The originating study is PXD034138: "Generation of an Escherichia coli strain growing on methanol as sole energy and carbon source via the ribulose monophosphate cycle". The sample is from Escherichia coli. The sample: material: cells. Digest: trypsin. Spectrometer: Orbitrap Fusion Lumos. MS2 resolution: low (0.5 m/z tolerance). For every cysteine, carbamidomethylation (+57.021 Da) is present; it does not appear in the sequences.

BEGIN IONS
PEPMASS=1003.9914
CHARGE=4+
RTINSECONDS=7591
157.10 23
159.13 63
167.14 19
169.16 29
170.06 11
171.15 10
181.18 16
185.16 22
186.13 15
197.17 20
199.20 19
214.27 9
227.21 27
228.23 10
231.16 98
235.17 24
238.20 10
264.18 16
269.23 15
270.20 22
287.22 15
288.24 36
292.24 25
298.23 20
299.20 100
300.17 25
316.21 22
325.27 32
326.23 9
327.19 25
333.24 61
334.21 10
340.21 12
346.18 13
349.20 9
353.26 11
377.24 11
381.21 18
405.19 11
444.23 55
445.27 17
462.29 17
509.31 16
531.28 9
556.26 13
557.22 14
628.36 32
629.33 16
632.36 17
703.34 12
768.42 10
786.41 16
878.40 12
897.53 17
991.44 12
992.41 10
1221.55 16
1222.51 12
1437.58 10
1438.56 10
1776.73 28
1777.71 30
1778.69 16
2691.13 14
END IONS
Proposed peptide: YYQGTPSPVKHPELTDMVIFRENSEDIYAGIEWK
Chance of being right: 0.60
Neutral mass: 4011.936 Da
Labelled peaks: imm. W = 159.13, y2(2+) = 167.14, y4(2+) = 288.24, a2 = 299.20, y2-NH3 = 316.21, b2 = 327.19, y2 = 333.24, y3-H2O = 444.23, y3-H2O M+1 = 445.27, y3 = 462.29, y4-H2O = 557.22, y5 = 632.36, y6 = 703.34, b31(2+) = 1776.73